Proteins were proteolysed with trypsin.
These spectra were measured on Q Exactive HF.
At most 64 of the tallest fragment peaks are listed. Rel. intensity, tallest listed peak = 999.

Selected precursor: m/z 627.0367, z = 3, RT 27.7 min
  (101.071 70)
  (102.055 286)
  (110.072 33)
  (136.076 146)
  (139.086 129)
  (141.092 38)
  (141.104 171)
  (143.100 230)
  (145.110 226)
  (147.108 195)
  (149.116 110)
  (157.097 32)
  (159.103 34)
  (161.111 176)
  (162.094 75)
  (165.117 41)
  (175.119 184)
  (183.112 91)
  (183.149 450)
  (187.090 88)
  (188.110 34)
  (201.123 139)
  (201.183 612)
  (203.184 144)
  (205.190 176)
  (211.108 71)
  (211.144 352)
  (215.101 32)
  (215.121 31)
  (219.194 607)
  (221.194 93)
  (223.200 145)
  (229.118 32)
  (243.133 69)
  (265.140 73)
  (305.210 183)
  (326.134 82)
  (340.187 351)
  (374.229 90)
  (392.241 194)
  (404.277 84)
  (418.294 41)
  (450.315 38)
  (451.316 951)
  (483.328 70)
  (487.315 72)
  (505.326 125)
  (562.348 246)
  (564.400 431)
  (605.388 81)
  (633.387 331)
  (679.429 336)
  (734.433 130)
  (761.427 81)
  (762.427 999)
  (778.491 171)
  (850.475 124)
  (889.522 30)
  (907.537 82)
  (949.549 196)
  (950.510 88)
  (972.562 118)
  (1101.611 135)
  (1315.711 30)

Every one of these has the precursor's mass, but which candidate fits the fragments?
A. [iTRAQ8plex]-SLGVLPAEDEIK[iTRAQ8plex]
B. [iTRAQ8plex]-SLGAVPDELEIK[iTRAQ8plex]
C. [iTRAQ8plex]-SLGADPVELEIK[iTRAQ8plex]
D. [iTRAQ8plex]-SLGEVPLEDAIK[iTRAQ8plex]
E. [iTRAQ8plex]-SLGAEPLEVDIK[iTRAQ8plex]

The answer is E. Matched b and y fragment ions: 6 for A, 7 for B, 7 for C, 6 for D and 13 for E.

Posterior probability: 0.99
Annotated peaks:
451.316: y(1)
564.400: y(2)
679.429: y(3)
778.491: y(4)
907.537: y(5)
392.241: b(1)
505.326: b(2)
562.348: b(3)
633.387: b(4)
762.427: b(5)
972.562: b(7)
1101.611: b(8)
1315.711: b(10)
889.522: y(5)-H2O
487.315: b(2)-H2O
605.388: a(4)
734.433: a(5)
340.187: internal EPL
102.055: imm. E
305.210: intact tag